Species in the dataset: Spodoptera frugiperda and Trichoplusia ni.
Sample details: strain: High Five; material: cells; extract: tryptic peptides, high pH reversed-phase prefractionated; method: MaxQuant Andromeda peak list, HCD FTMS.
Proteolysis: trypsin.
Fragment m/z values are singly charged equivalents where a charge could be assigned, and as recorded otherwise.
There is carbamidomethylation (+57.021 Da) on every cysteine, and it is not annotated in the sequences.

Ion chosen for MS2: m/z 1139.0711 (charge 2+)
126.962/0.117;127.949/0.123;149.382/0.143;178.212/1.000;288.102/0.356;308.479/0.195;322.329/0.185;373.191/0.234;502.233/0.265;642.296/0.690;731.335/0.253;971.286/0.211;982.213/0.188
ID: [+42.0106]-MNITSAAGIISLLDEPM[+15.9949]SEVK
Probability correct: 60%
Other candidates: none in contention
Precursor neutral mass: 2276.128 Da
Interpreted peaks:
mz,ion
288.102,b2 +[+42.0106]-MN
502.233,b4 +IT
731.335,b7 +SAA
642.296,b6-H2O
373.191,a3